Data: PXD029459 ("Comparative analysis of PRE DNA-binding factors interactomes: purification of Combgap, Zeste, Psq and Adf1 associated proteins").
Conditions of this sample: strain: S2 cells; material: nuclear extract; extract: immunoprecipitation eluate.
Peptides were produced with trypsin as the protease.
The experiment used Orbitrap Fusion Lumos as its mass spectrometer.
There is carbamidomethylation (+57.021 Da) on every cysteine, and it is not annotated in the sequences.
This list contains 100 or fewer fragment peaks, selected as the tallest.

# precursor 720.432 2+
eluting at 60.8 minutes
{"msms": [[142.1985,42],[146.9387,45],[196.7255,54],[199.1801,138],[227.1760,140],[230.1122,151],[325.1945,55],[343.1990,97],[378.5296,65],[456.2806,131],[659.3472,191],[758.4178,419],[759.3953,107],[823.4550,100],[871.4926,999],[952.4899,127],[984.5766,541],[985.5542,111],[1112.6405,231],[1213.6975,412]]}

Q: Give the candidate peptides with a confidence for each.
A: ILTQIIVEQLNR - 99%

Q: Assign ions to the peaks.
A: [(199.1801, "a2"), (227.1760, "b2"), (230.1122, "TQ internal"), (343.1990, "LTQ internal"), (456.2806, "b4"), (659.3472, "y5"), (758.4178, "y6"), (871.4926, "y7"), (984.5766, "y8"), (1112.6405, "y9"), (1213.6975, "y10")]

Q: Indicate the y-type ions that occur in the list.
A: y5, y6, y7, y8, y9 and y10.

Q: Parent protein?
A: GH05406p (mRpS30, Q9VXP3), residues 172 to 183.